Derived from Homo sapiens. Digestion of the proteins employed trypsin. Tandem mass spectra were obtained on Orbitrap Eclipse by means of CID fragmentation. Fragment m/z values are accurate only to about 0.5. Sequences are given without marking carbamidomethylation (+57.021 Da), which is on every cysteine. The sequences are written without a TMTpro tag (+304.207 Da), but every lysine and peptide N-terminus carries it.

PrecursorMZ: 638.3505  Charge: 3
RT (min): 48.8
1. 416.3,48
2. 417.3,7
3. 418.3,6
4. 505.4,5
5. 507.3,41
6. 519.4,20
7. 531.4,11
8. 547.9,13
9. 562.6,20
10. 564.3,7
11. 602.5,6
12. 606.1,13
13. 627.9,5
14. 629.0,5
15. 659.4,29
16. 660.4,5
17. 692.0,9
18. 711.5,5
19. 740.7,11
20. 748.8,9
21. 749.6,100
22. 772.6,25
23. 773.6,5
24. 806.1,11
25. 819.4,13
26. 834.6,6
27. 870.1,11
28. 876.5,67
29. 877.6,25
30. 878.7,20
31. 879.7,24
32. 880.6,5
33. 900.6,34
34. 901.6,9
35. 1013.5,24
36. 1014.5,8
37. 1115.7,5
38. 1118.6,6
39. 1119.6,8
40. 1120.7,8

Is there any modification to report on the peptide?
None to report.

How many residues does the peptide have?
15 amino acid residues.

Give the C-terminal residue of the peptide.
R = arginine.

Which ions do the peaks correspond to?
416.3 -> y4 | 659.4 -> y6 | 819.4 -> y7 | 876.5 -> y8 | 1013.5 -> y9 | 507.3 -> y9 2+ | 748.8 -> y14 2+ | 418.3 -> b1 | 602.5 -> b3 | 772.6 -> b5 | 900.6 -> b6 | 519.4 -> b7 2+ | 547.9 -> b8 2+ | 749.6 -> b11 2+ | 806.1 -> b12 2+ | 834.6 -> b13 2+ | 870.1 -> b14 2+ | 531.4 -> y5 or b2 | 692.0 -> y13 2+ or b10 2+ | 417.3 -> y4 iso1 | 660.4 -> y6 iso1 | 773.6 -> b5 iso1 | 877.6 -> y8 iso1 | 901.6 -> b6 iso1 | 1014.5 -> y9 iso1

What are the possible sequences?
LIAGIQHGCQDIGAR, 99%

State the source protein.
Inosine-5'-monophosphate dehydrogenase 1 (IMPDH1, P20839), residues 460 to 474.

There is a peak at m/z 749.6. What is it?
That's b11 2+ at m/z 749.6, in other words the first 11 residues (LIAGIQHGCQD), charge 2+.

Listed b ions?
b1, b3, b5, b6, b7, b8, b11, b12, b13 and b14.

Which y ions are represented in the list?
y4, y6, y7, y8, y9 and y14.